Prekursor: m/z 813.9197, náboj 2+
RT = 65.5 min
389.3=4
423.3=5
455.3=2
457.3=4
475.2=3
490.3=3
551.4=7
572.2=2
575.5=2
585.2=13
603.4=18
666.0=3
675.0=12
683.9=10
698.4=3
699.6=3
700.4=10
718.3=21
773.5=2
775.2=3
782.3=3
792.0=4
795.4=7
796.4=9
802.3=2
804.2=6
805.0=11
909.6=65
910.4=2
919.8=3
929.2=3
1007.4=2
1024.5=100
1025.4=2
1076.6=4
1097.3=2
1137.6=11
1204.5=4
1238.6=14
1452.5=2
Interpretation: FLQTLDPNFQTFR (0.99)
Elemental formula: C76H111N19O21
Precursor mass error: +2.9 ppm
Cleavages seen: 8 of 12
Measured neutral mass: 1625.825 Da
Ion assignments:
389.3=4 (b3)
423.3=5 (y3)
455.3=2 (y7++)
457.3=4 (unassigned)
475.2=3 (unassigned)
490.3=3 (b4)
551.4=7 (y4)
572.2=2 (unassigned)
575.5=2 (unassigned)
585.2=13 (b5-H2O)
603.4=18 (b5)
666.0=3 (unassigned)
675.0=12 (y11-H2O++)
683.9=10 (y11++)
698.4=3 (y5)
699.6=3 (unassigned)
700.4=10 (b6-H2O)
718.3=21 (b6)
773.5=2 (unassigned)
775.2=3 (unassigned)
782.3=3 (unassigned)
792.0=4 (unassigned)
795.4=7 (y6-NH3)
796.4=9 (unassigned)
802.3=2 (unassigned)
804.2=6 (unassigned)
805.0=11 (parent-H2O++)
909.6=65 (y7)
910.4=2 (y7 M+1)
919.8=3 (unassigned)
929.2=3 (unassigned)
1007.4=2 (unassigned)
1024.5=100 (y8)
1025.4=2 (y8 M+1)
1076.6=4 (b9)
1097.3=2 (unassigned)
1137.6=11 (y9)
1204.5=4 (b10)
1238.6=14 (y10)
1452.5=2 (unassigned)

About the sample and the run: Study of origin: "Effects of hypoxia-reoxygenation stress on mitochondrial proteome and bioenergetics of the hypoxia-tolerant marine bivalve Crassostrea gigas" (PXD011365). Organism of origin: Magallana gigas. The sample: material: gill mitochondria. Enzyme: trypsin. The fragments were produced by CID. Fragment masses are of low resolution, good to about 0.5 m/z.